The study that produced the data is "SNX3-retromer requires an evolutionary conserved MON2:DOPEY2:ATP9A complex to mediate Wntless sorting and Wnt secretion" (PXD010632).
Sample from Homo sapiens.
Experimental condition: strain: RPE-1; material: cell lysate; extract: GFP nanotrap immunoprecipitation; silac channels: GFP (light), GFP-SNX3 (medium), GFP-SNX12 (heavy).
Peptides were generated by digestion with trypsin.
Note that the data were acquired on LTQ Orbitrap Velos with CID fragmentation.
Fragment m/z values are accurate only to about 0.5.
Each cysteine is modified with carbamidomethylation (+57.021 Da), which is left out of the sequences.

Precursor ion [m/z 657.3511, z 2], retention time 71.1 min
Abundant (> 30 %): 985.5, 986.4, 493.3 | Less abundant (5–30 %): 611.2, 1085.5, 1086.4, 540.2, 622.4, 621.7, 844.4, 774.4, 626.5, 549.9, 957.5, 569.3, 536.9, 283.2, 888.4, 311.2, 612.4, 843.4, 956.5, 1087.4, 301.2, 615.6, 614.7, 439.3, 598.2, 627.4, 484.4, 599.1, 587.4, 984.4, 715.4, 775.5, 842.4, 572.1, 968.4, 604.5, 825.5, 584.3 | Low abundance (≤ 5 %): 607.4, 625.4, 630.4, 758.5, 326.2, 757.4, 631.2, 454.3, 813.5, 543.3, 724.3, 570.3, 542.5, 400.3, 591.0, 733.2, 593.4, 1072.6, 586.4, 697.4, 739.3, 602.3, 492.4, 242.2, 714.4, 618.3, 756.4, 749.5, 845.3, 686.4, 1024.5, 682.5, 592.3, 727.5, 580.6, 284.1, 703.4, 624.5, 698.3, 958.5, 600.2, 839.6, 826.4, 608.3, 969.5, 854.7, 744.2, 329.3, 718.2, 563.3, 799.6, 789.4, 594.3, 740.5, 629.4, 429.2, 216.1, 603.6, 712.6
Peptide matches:
#1 AGSLPNYATINGK(+8.01), 0.99
Molecular formula: C51[13C]6H92N14[15N]2O19
Precursor error: +0.7 ppm
Backbone bonds with an ion: 7 of 12
Protein: Tensin-1 (TNS1, Q9HBL0)
Location: 1502-1514
Protein's organism: Homo sapiens
Precursor neutral mass: 1312.688 Da
Order not fixed by the main ion series: G2-S3, N6-Y7, A8-T9, N11-K13
Labelled peaks: 326.2: y3 | 439.3: y4 | 611.2: y6 | 888.4: y8 | 985.5: y9 | 493.3: y9++ | 549.9: y10++ | 621.7: y12++ | 216.1: b3 | 1085.5: b11-NH3 | 301.2: a4 | 540.2: b6 or y5 | 774.4: y7 or b8 | 612.4: y6 M+1 | 986.4: y9 M+1